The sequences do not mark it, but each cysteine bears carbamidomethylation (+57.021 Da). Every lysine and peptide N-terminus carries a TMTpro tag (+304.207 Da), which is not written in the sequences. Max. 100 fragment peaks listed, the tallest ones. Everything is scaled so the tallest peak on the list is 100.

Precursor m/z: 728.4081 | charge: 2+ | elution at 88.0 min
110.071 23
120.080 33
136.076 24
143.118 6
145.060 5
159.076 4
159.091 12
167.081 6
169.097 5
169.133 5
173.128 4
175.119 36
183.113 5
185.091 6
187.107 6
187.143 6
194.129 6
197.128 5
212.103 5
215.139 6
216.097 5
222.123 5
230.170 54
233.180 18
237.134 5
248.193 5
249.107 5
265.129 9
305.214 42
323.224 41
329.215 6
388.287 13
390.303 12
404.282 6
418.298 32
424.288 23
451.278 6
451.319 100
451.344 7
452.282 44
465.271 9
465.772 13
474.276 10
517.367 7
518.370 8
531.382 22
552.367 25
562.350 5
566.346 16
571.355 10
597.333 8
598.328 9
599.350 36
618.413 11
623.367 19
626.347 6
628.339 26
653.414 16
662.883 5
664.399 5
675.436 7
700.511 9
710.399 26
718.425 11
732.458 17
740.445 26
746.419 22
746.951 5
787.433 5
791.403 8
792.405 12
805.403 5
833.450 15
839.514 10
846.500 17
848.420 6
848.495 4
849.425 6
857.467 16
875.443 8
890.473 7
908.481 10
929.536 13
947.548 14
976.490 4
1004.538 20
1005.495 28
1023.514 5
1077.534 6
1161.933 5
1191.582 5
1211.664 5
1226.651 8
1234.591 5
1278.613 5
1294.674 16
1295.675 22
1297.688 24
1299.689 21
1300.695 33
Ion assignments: 451.319 -> y1 +K, 566.346 -> y2 +D, 623.367 -> y3 +G, 710.399 -> y4 +S, 857.467 -> y5 +F, 1004.538 -> y6 +F, 452.282 -> b1 +F, 599.350 -> b2 +F, 746.419 -> b3 +F, 833.450 -> b4 +S, 890.473 -> b5 +G, 1005.495 -> b6 +D, 424.288 -> a1, 571.355 -> a2, 718.425 -> a3, 120.080 -> imm(F), 305.214 -> tag ion
Peptide call: FFFSGDK (99%)
Error: -2.6 ppm; Share of listed intensity explained: 33%; Bonds covered: 6 of 6; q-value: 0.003; From protein: Vitronectin (VTN, P04004); Residues whose order the peaks leave open: none

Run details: Sample organism: Homo sapiens. Cleavage enzyme: trypsin. Acquired on Orbitrap Exploris 480 with HCD.